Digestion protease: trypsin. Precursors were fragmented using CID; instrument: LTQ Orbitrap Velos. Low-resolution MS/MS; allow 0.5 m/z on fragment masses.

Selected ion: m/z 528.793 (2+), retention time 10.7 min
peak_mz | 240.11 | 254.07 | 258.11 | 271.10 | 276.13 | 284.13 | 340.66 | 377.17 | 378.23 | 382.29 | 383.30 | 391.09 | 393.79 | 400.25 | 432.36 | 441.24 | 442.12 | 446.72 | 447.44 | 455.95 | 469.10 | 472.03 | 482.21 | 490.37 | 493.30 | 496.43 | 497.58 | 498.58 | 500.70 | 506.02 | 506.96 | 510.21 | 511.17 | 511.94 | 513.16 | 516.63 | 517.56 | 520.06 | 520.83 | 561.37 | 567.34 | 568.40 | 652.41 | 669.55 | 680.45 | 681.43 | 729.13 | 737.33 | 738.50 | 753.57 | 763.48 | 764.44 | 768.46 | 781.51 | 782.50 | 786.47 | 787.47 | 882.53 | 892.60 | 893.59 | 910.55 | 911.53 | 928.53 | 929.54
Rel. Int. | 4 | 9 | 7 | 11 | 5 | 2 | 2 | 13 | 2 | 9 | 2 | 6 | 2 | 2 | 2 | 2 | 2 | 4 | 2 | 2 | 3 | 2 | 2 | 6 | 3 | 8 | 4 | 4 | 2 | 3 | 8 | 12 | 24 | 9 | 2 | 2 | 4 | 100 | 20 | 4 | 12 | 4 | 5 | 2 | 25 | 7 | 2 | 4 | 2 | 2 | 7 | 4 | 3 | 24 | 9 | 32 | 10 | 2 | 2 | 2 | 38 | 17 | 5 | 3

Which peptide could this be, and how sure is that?
NRPGAALTEK 99%

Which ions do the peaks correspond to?
- 254.07: b2-17
- 258.11: y2-18
- 271.10: b2
- 276.13: y2
- 377.17: y3
- 378.23: y3 iso1
- 490.37: y4
- 496.43: b5
- 520.06: prec-18^2
- 561.37: y5
- 567.34: b6
- 568.40: b6 iso1
- 652.41: a7
- 680.45: b7
- 681.43: b7 iso1
- 763.48: b8-18
- 768.46: y8-18
- 781.51: b8
- 782.50: b8 iso1
- 786.47: y8
- 787.47: y8 iso1
- 882.53: a9
- 893.59: b9-17
- 910.55: b9
- 911.53: b9 iso1

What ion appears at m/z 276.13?
The peak at m/z 276.13 is assigned to y2, which represents the last 2 residues (EK), charge 1+.